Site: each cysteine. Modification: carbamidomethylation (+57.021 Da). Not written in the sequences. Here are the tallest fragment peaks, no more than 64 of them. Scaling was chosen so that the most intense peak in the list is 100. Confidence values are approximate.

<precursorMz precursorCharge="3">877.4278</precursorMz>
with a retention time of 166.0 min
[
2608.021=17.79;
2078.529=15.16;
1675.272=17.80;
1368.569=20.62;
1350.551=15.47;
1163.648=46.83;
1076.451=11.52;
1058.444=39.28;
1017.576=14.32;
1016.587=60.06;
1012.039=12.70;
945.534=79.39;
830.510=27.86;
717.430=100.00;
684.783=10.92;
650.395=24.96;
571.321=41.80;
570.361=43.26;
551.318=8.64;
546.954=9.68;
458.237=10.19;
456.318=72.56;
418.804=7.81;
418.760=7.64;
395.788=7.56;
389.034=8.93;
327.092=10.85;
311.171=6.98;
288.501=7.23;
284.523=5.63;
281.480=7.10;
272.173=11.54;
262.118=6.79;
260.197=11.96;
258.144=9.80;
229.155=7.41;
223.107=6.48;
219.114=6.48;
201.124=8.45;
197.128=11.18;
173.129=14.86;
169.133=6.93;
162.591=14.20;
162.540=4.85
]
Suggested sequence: TVGMVAGDEESYEVFADIFNPVIK
Est. probability: 99%
Mods: none; Formula: C119H180N26O39S; Calculated monoisotopic mass: 2629.2622 Da; Matched intensity: 68%; Backbone bonds with an ion: 12 of 23; Precursor neutral mass: 2629.262 Da; Residues whose order the peaks leave open: T1-V2, M4-S11, Y12-E13, P21-V22, I23-K24
Peak identities: 169.133 is PV-CO internal, 173.129 is a(2), 197.128 is PV internal, 201.124 is b(2), 219.114 is FA internal, 258.144 is b(3), 260.197 is y(2), 262.118 is FN internal, 311.171 is NPV internal, 456.318 is y(4), 458.237 is FNPV internal, 570.361 is y(5), 717.430 is y(6), 830.510 is y(7), 945.534 is y(8), 1016.587 is y(9), 1058.444 is b(11)-H2O, 1076.451 is b(11), 1163.648 is y(10), 1350.551 is b(13)-H2O, 1368.569 is b(13)

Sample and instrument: The analysed material came from Carassius carassius. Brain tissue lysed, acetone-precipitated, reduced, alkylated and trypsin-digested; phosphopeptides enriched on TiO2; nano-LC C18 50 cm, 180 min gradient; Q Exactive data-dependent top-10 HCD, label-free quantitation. Sample conditions: material: brain; extract: phosphopeptides (TiO2 enrichment). The proteins underwent trypsin digestion. For these measurements the instrument was Q Exactive.